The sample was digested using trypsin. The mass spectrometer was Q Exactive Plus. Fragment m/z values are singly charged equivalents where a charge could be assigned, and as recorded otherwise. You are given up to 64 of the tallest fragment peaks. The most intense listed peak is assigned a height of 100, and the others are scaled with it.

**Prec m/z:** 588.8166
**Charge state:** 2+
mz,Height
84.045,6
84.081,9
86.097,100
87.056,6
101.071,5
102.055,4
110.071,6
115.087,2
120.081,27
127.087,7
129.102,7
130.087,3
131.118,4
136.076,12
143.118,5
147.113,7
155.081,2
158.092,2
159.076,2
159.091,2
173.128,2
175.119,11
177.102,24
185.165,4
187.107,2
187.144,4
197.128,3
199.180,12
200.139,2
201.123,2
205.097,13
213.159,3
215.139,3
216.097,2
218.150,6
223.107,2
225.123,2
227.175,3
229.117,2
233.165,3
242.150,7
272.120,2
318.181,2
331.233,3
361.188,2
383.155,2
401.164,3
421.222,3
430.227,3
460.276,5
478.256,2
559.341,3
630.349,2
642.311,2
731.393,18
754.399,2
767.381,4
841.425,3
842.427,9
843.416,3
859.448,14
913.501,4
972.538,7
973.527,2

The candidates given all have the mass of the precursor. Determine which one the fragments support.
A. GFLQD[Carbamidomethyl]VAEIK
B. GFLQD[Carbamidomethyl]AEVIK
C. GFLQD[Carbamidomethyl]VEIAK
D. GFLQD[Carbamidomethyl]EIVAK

C, GFLQD[Carbamidomethyl]VEIAK. The number of matched b and y ions is 9 for A, 8 for B, 11 for C and 9 for D.

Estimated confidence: strong, 90%
Peak labels:
mz,ion
147.113,y1
218.150,y2
331.233,y3
460.276,y4
559.341,y5
731.393,y6
859.448,y7
430.227,y7^2+
972.538,y8
205.097,b2
318.181,b3
129.102,y1-H2O
130.087,y1-NH3
200.139,y2-H2O
201.123,y2-NH3
842.427,y7-NH3
421.222,y7-H2O^2+
478.256,y8-NH3^2+
177.102,a2
229.117,internal-VE
242.150,internal-LQ
383.155,internal-D[Carbamidomethyl]VE-H2O
401.164,internal-D[Carbamidomethyl]VE
84.045,E-H2O immonium
84.081,K-NH3 immonium
86.097,L/I immonium
101.071,Q immonium
102.055,E immonium
120.081,F immonium